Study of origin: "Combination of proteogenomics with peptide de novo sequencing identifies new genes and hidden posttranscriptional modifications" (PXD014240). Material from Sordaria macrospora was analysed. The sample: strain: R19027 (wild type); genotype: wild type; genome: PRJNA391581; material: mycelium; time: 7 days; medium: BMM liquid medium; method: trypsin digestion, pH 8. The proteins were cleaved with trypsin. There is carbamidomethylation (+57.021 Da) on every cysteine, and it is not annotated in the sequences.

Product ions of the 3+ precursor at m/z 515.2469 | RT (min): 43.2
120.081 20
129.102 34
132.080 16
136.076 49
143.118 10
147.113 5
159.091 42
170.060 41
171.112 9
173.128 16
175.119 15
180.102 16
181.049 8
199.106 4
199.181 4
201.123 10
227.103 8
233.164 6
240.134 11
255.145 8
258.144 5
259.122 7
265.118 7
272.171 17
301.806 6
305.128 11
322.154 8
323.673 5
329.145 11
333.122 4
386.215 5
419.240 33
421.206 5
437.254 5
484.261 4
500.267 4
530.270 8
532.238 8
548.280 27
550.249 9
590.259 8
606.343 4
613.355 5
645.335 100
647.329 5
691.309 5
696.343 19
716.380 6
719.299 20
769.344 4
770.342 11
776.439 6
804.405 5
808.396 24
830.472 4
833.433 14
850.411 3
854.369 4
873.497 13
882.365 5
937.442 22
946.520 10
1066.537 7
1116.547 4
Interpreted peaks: imm(F) = 120.081, imm(Y) = 136.076, imm(W) = 159.091, y1 = 175.119, internal PE-CO = 199.106, internal PE = 227.103, internal EK-H2O = 240.134, y2-NH3 = 255.145, internal EK = 258.144, y2 = 272.171, a2 = 322.154, y3 = 419.240, internal YEK = 421.206, y4-H2O = 530.270, y4 = 548.280, internal YEKE = 550.249, b4-NH3 = 590.259, y5 = 645.335, b5-NH3 = 719.299, y6 = 808.396, b6-NH3 = 882.365, y7 = 937.442
Best candidate: WYEKEYPEFPR
How sure: firm, 99%
Next best: none found
Modified residues: none | Theoretical neutral mass: 1542.7143 Da | Share of listed intensity explained: 54% | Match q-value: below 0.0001